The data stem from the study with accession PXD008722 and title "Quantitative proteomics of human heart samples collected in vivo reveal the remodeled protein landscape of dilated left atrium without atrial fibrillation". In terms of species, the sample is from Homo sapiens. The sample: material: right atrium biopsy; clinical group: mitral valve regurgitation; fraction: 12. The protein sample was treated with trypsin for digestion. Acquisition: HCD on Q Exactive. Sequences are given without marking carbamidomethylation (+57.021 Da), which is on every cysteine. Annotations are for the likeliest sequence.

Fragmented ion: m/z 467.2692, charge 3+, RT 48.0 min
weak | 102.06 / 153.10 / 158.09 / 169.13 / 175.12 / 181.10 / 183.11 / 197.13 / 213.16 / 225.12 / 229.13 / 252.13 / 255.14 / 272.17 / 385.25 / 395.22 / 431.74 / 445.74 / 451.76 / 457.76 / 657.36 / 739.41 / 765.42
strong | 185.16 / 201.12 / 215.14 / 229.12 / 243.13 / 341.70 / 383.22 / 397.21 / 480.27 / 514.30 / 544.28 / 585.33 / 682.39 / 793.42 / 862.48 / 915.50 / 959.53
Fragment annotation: y1 at 175.12, y2 at 272.17, y3 at 385.25, y4 at 514.30, y5 at 585.33, y6 at 682.39, y6^2+ at 341.70, y7 at 765.42, y7^2+ at 383.22, y8 at 862.48, y8^2+ at 431.74, y9 at 959.53, y9^2+ at 480.27, b2 at 229.12, y1-17 at 158.09, y2-17 at 255.14, a2 at 201.12, internal PT(-h2o)-28 at 153.10, internal VP-28 at 169.13, internal PT(-h2o) at 181.10, internal LV-28 at 185.16, internal VP at 197.13, internal LV at 213.16, internal EL-28 at 215.14, internal EL-18 at 225.12, internal EL at 243.13, internal T(-h2o)PA at 252.13, imm E at 102.06
Proposed sequence: VELVPPT(-h2o)PAEIPR
Match confidence: 0.90
PTMs: dehydration on T7
Monoisotopic mass: 1398.7871 Da
Mass error: -0.9 ppm
Explained intensity: 80%
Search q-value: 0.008
Neutral mass: 1398.786 Da
Order taken from the database: V1-E2, L3-V4